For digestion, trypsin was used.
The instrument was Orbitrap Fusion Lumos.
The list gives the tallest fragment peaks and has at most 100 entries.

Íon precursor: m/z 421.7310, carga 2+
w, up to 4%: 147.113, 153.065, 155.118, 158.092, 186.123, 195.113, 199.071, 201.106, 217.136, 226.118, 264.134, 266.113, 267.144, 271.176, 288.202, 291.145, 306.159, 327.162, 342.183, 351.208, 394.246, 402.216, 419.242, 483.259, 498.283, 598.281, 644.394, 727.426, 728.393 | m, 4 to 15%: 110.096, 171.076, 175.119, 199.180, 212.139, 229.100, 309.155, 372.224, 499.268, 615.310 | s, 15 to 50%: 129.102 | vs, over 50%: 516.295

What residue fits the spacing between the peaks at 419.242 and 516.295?
Difference 97.053, in line with proline (P) (residue mass 97.053).

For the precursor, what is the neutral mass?
Subtract 1.00728 from the m/z and multiply the result by 2: 841.447 Da.

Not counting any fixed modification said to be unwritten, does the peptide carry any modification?
None to report.

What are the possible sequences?
TAPGPMLR (0.95)

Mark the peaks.
y4 at 516.295, b4-H2O at 309.155, y1 at 175.119, y4-NH3 at 499.268, internal PM at 229.100, y3 at 419.242, y2-NH3 at 271.176, internal APG at 226.118, y2 at 288.202, b4 at 327.162, internal PM-CO at 201.106, internal PML at 342.183, y3-NH3 at 402.216, y4-H2O at 498.283, y1-NH3 at 158.092

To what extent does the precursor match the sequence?
Computed m/z 421.7313, giving -0.7 ppm error.